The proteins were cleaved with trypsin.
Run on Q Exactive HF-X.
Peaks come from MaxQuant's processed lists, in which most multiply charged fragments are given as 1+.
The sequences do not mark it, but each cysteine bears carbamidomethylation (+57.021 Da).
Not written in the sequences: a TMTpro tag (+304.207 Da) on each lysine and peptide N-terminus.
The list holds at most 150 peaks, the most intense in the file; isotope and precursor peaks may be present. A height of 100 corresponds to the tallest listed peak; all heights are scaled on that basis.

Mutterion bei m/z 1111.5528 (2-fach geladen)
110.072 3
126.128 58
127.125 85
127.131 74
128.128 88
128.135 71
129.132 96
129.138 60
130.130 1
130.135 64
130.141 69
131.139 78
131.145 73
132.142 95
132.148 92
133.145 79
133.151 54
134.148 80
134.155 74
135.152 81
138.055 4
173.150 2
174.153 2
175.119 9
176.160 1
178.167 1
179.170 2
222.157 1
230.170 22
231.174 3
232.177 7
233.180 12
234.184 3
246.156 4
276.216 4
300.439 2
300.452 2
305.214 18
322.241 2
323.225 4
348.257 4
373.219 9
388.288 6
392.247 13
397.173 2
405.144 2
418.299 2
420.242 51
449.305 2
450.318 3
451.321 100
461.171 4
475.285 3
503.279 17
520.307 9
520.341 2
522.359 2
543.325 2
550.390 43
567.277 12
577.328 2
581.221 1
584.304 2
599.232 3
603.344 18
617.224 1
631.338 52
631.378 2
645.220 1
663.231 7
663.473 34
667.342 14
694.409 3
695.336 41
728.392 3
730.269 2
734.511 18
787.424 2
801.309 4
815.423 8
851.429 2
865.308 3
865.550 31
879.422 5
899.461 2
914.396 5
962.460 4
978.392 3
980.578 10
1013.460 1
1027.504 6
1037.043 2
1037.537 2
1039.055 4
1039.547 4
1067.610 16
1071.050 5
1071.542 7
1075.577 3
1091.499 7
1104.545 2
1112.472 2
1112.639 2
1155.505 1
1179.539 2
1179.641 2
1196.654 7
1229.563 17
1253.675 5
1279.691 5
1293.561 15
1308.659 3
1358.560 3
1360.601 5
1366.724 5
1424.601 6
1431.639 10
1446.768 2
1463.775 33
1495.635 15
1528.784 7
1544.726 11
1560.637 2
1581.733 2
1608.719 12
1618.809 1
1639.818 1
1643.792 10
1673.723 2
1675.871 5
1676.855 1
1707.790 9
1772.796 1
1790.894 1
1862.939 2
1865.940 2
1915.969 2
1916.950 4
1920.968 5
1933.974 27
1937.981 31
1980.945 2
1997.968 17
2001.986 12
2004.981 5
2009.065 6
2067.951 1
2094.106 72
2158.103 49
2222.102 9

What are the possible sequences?
* DM[Oxidation]QPSM[Oxidation]ESDMALVK 99%

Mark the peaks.
451.321 y1; 129.132 tag reporter; 132.142 tag reporter; 132.148 tag reporter; 128.128 tag reporter; 127.125 tag reporter; 135.152 tag reporter; 134.148 tag reporter; 133.145 tag reporter; 131.139 tag reporter; 127.131 tag reporter; 134.155 tag reporter; 131.145 tag reporter; 128.135 tag reporter; 130.141 tag reporter; 130.135 tag reporter; 129.138 tag reporter; 126.128 tag reporter; 133.151 tag reporter; 631.338 b3-CH4SO; 420.242 b1; 550.390 y2; 695.336 b3; 663.473 y3; 1463.775 y11-CH4SO; 865.550 y5; 305.214 whole tag; 734.511 y4; 503.279 b2-CH4SO; 1067.610 y7; 1495.635 b11-CH4SO; 1293.561 b9-CH4SO; 667.342 a3; 392.247 a1; 1608.719 b12-CH4SO; 567.277 b2; 980.578 y6; 2222.102 precursor; 1707.790 b13-CH4SO; 815.423 b5-CH4SO; 1091.499 b7-CH4SO; 1196.654 y8; 663.231 int PSM[Oxidation]ESD; 1424.601 b10-CH4SO; 879.422 b5; 1279.691 y9-CH4SO; 1366.724 y10-CH4SO; 962.460 b6-CH4SO; 461.171 int PSM[Oxidation]E; 728.392 b4-CH4SO; 851.429 a5; 405.144 int SDMA; 130.130 tag reporter; 1155.505 b7